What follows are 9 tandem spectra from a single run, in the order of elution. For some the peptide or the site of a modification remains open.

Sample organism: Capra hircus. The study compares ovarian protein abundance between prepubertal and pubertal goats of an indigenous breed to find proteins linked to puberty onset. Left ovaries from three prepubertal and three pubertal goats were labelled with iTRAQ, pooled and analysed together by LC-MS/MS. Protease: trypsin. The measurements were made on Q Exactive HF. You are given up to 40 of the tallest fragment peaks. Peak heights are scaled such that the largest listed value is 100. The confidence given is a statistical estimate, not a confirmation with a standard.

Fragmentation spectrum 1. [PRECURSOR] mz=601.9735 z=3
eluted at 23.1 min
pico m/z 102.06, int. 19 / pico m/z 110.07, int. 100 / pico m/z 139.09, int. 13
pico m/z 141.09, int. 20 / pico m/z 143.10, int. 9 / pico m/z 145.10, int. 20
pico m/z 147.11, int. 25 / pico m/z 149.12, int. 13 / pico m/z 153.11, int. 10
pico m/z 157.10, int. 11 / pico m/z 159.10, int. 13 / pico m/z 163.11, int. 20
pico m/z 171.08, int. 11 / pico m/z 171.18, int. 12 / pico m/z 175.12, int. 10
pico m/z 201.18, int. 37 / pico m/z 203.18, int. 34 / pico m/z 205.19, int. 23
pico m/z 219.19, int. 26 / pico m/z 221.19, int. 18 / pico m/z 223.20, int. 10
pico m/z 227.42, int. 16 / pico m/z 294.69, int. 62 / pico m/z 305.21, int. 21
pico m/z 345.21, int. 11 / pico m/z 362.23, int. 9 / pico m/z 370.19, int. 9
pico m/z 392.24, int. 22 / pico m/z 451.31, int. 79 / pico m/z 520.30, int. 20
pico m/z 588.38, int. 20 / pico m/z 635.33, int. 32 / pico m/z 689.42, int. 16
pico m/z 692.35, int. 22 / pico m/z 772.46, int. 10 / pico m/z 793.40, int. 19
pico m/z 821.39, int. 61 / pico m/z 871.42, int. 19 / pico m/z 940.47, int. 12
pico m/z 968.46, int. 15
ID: [iTRAQ8plex]-SQN[Deamidated]GEFM[Oxidation]THK[iTRAQ8plex]
How sure: 99%
Cleavages seen: 9 of 9
Precursor neutral mass: 1802.899 Da
Explained peaks: 102.06 imm. E; 110.07 imm. H; 294.69 y2++; 305.21 cleaved tag; 345.21 y3++; 392.24 b1; 451.31 y1; 520.30 b2; 588.38 y2; 635.33 b3; 689.42 y3; 692.35 b4; 772.46 y4-CH4SO; 793.40 a5; 821.39 b5; 940.47 a6; 968.46 b6

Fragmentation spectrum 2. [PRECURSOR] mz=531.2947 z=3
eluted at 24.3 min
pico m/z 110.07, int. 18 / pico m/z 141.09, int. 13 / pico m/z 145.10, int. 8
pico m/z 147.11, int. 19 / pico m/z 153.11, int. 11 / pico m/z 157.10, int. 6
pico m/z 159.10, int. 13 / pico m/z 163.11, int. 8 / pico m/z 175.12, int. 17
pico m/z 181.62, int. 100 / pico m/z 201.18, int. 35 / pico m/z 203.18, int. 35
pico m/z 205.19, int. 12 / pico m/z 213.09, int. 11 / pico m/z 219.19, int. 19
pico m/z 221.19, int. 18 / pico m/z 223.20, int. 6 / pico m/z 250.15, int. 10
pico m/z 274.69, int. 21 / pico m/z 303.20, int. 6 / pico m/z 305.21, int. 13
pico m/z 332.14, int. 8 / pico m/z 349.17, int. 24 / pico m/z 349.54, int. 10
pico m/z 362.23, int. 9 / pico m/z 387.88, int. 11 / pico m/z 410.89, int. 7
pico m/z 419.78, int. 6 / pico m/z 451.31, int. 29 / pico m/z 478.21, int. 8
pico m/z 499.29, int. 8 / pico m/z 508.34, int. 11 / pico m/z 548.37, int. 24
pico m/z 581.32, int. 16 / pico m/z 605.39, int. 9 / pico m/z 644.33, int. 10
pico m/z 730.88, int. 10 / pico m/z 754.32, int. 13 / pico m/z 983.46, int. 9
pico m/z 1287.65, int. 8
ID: [iTRAQ8plex]-TK[iTRAQ8plex]FEEC[Propionamide]R
How sure: 40%
Precursor neutral mass: 1590.862 Da
Explained peaks: 175.12 y1; 332.14 y2-NH3; 349.17 y2; 419.78 b2++; 478.21 y3; 754.32 y5

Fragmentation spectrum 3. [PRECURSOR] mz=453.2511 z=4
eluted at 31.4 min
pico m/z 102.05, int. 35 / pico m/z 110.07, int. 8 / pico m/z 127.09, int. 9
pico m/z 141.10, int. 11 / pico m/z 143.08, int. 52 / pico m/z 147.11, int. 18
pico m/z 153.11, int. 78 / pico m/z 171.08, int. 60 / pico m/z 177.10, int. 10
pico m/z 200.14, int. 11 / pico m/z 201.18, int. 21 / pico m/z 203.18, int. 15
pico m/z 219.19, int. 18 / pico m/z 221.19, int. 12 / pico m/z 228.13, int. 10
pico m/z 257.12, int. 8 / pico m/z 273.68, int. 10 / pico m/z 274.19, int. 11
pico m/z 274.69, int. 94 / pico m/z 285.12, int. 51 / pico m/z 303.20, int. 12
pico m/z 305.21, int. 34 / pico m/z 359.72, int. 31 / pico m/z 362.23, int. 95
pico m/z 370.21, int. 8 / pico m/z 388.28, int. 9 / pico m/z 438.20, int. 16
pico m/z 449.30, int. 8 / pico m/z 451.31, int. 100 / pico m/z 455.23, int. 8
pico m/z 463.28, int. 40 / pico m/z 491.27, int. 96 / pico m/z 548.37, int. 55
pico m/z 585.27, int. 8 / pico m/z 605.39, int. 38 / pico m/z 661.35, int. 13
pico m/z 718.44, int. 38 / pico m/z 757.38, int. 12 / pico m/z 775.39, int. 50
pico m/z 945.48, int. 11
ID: [iTRAQ8plex]-GEP[Oxidation]GNIGFP[Oxidation]GPK[iTRAQ8plex]
How sure: 75%
Precursor neutral mass: 1808.975 Da
Explained peaks: 102.05 imm. E; 143.08 int. P[Oxidation]G-CO; 171.08 int. P[Oxidation]G; 200.14 int. NI-CO; 228.13 int. NI; 274.69 y2++; 285.12 int. P[Oxidation]GN; 303.20 y3++; 305.21 cleaved tag; 359.72 y4++; 362.23 b1; 451.31 y1; 455.23 int. P[Oxidation]GNIG; 463.28 a2; 491.27 b2; 548.37 y2; 605.39 y3; 661.35 b4; 718.44 y4; 757.38 b5-H2O; 775.39 b5; 945.48 b7

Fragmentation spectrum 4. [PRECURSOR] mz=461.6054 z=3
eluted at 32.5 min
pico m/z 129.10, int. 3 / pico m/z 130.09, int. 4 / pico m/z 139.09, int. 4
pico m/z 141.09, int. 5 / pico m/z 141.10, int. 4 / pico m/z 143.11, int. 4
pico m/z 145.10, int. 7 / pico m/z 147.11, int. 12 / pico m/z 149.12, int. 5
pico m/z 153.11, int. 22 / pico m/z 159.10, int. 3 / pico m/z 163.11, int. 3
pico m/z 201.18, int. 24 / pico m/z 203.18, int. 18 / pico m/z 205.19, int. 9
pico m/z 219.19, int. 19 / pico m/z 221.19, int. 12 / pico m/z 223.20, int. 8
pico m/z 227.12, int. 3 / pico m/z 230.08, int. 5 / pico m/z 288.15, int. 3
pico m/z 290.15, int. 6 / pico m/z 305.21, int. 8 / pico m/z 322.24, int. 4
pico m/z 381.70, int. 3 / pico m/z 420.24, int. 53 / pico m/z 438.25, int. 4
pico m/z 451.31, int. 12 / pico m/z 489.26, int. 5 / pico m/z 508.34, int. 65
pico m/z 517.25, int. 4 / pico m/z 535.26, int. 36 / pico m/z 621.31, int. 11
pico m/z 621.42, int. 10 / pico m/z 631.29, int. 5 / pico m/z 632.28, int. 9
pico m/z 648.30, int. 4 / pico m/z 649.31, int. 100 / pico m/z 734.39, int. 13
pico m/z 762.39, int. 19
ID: [iTRAQ8plex]-DN[Deamidated]NLLGK[iTRAQ8plex]
How sure: 98%
Cleavages seen: 6 of 6
Precursor neutral mass: 1381.794 Da
Explained peaks: 230.08 int. N[Deamidated]N; 305.21 cleaved tag; 420.24 b1; 451.31 y1; 508.34 y2; 517.25 b2-H2O; 535.26 b2; 621.31 a3; 621.42 y3; 631.29 b3-H2O; 632.28 b3-NH3; 649.31 b3; 734.39 a4; 762.39 b4

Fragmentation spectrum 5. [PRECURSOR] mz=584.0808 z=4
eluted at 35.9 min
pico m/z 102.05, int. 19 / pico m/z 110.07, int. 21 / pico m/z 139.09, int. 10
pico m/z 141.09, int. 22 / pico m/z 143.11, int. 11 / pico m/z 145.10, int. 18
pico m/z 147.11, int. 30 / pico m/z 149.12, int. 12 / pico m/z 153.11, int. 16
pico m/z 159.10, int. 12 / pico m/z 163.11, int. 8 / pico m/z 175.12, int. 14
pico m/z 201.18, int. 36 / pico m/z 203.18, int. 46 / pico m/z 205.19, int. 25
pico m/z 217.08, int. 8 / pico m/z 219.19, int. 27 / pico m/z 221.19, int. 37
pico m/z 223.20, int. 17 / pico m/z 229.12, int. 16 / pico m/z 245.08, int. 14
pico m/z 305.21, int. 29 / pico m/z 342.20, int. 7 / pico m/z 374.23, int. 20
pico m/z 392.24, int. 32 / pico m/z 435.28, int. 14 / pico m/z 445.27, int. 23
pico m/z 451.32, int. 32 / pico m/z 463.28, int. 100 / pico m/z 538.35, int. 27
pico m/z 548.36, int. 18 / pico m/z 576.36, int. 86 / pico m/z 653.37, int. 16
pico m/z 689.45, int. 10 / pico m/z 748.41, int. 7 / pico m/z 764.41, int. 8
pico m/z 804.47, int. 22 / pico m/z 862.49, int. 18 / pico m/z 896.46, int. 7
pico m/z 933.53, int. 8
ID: [iTRAQ8plex]-SALLDEAK[iTRAQ8plex]DQDSK[iTRAQ8plex] at M+1
How sure: 99%
Cleavages seen: 9 of 12
Precursor neutral mass: 2332.294 Da (M+1 peak)
Explained peaks: 102.05 imm. E; 229.12 int. LD; 245.08 int. DE; 305.21 cleaved tag; 392.24 b1; 435.28 a2; 445.27 b2-H2O; 451.32 y1; 463.28 b2; 538.35 y2; 548.36 a3; 576.36 b3; 653.37 y3; 689.45 b4; 748.41 int. DEAK[iTRAQ8plex]; 764.41 y4-NH3; 804.47 b5; 896.46 y5

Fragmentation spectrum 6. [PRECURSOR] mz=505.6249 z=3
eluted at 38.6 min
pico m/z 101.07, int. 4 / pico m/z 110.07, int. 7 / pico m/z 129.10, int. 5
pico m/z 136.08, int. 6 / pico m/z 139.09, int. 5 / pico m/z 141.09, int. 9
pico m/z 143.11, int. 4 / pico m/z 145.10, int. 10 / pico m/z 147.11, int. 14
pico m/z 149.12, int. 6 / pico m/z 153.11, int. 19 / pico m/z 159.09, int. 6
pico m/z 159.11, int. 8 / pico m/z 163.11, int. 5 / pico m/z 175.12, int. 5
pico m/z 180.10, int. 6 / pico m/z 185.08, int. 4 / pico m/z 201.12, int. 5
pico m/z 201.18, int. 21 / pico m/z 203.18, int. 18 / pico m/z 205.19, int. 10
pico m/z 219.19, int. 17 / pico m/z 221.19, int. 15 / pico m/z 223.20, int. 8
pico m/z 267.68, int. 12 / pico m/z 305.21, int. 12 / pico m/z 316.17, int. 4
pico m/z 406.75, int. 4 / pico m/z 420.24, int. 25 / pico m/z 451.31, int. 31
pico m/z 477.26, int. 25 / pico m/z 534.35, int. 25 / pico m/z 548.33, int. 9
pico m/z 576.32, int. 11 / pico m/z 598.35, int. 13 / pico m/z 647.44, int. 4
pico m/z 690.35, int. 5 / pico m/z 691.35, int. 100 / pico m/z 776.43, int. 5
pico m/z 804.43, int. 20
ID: [iTRAQ8plex]-N[Deamidated]GVDLLM[Oxidation]K[iTRAQ8plex]
How sure: 99%
Cleavages seen: 7 of 7
Precursor neutral mass: 1513.853 Da
Explained peaks: 305.21 cleaved tag; 420.24 b1; 451.31 y1; 477.26 b2; 534.35 y2-CH4SO; 548.33 a3; 576.32 b3; 598.35 y2; 691.35 b4; 776.43 a5; 804.43 b5

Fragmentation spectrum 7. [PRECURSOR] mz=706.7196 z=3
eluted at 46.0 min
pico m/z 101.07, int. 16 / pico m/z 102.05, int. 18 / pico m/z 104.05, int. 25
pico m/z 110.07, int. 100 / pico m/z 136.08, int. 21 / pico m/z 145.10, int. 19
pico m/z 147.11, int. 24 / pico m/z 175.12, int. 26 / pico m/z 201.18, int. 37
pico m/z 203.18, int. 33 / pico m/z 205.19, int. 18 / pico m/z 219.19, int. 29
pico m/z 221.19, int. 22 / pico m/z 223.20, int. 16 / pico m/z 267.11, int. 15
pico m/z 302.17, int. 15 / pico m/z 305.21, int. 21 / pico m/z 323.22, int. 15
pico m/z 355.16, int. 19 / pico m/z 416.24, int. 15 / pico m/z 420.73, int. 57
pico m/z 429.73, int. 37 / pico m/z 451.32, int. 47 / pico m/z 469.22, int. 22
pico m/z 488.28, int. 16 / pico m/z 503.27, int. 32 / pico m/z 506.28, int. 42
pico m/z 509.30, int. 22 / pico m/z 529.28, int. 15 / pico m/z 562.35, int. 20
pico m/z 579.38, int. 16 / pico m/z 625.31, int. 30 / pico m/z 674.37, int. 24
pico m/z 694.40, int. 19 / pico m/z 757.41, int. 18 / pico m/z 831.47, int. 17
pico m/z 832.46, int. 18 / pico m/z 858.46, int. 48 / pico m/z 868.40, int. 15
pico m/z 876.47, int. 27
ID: [iTRAQ8plex]-GGSPATTFAMAELQK[iTRAQ8plex] at M+1
How sure: 90%
Cleavages seen: 4 of 14
Precursor neutral mass: 2117.137 Da (M+1 peak)
Explained peaks: 101.07 imm. Q; 102.05 imm. E; 104.05 imm. M; 305.21 cleaved tag; 451.32 y1; 488.28 b3-H2O; 506.28 b3; 562.35 y2-NH3; 674.37 b5; 757.41 b6-H2O; 858.46 b7-H2O; 876.47 b7

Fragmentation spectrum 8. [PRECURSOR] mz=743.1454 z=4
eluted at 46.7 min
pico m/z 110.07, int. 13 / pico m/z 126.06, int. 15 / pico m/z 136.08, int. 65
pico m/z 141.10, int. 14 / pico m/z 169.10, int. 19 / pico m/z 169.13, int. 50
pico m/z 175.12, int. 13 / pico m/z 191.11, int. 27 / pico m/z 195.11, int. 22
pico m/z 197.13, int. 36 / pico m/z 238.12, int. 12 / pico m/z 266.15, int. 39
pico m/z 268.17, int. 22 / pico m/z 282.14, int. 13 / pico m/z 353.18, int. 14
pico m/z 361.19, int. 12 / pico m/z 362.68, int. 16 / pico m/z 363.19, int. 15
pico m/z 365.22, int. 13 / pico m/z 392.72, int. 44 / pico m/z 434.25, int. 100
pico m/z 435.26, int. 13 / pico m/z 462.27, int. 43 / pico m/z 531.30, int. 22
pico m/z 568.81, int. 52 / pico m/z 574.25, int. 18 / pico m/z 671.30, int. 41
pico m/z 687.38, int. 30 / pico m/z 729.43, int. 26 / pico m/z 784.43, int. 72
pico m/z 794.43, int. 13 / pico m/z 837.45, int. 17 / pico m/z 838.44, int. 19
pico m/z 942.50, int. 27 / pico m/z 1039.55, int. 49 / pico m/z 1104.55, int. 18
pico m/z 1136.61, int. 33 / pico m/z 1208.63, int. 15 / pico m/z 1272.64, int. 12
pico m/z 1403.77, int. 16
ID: [iTRAQ8plex]-EPPPSYEPPAPVPVAPPSAPPLQSSR at M+1
How sure: 90%
Cleavages seen: 10 of 25
Protein match: Secretory carrier-associated membrane protein (SCAMP3, A0A452DRK4)
Precursor neutral mass: 2968.552 Da (M+1 peak)
Explained peaks: 136.08 imm. Y; 141.10 int. PA-CO; 169.10 int. PA; 169.13 int. PV-CO; 175.12 y1; 195.11 int. PP; 197.13 int. PV; 266.15 int. PPA; 268.17 int. APV; 282.14 int. PPS; 353.18 int. APPS; 365.22 int. PAPV; 392.72 y7++; 434.25 b1; 462.27 int. PPAPV; 531.30 b2; 568.81 y11++; 574.25 int. PPSYE; 671.30 int. PPPSYE; 687.38 y6; 784.43 y7; 794.43 b5-H2O; 838.44 y8-NH3; 942.50 y9; 1039.55 y10; 1104.55 b7; 1136.61 y11; 1403.77 y14

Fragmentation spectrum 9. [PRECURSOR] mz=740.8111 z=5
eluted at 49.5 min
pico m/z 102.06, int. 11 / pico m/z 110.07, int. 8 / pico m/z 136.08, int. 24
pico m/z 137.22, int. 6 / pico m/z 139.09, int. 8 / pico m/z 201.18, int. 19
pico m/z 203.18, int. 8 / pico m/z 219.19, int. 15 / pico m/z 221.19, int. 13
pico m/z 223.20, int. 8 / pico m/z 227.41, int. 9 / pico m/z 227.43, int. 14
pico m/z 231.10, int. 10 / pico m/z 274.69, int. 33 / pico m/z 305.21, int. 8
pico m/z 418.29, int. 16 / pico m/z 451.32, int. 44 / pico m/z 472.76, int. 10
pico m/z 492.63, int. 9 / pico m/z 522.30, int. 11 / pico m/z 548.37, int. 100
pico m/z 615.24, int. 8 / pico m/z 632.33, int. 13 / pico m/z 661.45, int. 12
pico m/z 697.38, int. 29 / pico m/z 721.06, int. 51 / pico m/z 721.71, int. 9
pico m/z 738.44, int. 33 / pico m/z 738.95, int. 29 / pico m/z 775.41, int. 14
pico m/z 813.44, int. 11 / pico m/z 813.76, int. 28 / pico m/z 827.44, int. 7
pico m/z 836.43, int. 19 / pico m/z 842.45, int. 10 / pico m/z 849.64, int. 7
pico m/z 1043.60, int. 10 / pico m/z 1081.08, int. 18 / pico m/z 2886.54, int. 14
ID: [iTRAQ8plex]-IQFHNVK[iTRAQ8plex]PEC[Carbamidomethyl]LDAYNSLTEAVLPK[iTRAQ8plex] at M+1
How sure: 90%
Competing matches: [iTRAQ8plex]-IQFHNVK[iTRAQ8plex]PEC[Carbamidomethyl]LDAYN[Deamidated]SLTEAVLPK[iTRAQ8plex] 5%
Cleavages seen: 12 of 23
Precursor neutral mass: 3699.019 Da (M+1 peak)
Explained peaks (best match): 102.06 imm. E; 110.07 imm. H; 136.08 imm. Y; 231.10 int. TE; 274.69 y2++; 305.21 cleaved tag; 418.29 b1; 451.32 y1; 472.76 b5++; 492.63 b7+++; 522.30 b6++; 548.37 y2; 615.24 int. PEC[Carbamidomethyl]LD; 661.45 y3; 697.38 b12+++; 721.06 b13+++; 738.44 b7++; 775.41 b14+++; 813.44 b15+++; 842.45 b16+++; 1043.60 b6; 1081.08 b13++